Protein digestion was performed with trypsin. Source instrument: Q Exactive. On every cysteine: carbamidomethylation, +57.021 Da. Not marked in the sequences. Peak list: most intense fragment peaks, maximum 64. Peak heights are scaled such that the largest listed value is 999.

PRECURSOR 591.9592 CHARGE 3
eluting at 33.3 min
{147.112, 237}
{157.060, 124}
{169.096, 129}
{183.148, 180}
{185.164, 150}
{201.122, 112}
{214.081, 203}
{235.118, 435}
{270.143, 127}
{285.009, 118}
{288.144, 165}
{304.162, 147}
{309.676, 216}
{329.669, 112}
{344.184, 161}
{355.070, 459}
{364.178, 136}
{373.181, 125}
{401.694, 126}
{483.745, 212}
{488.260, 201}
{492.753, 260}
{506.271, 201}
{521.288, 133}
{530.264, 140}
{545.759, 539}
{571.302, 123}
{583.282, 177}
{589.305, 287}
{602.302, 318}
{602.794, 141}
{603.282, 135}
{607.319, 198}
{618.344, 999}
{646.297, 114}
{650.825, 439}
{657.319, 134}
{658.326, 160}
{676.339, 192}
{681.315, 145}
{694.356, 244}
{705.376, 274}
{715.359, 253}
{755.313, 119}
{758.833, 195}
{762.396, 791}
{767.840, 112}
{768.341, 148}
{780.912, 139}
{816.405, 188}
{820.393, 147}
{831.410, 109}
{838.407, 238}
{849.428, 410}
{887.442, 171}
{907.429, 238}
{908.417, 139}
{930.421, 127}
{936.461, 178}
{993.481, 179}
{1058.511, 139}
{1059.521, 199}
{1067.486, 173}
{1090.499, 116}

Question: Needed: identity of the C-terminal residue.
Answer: That is lysine (K).

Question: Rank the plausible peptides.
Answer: {"HPASLTSSGSSGSPSSSIK": 0.99}

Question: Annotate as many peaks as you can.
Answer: 147.112: y1; 169.096: int. PA; 201.122: int. SL; 235.118: b2; 288.144: b3-H2O; 304.162: b6^2; 309.676: y6^2; 344.184: y7-H2O^2; 488.260: b5-H2O; 506.271: b5; 521.288: y5; 589.305: b6-H2O; 607.319: b6; 618.344: y6; 676.339: b7-H2O; 694.356: b7; 705.376: y7; 762.396: y8; 820.393: b9-H2O; 838.407: b9; 849.428: y9; 907.429: b10-H2O; 936.461: y10; 993.481: y11

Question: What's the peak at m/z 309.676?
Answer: m/z 309.676 is due to y6^2, that is, the last 6 residues (PSSSIK), charge 2+.

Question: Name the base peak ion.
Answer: Peak at m/z 618.344, assigned y6: the last 6 residues (PSSSIK), charge 1+.

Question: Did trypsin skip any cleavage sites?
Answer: No.

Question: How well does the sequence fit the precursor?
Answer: Theoretical m/z = 591.9586, thus error = +1.0 ppm.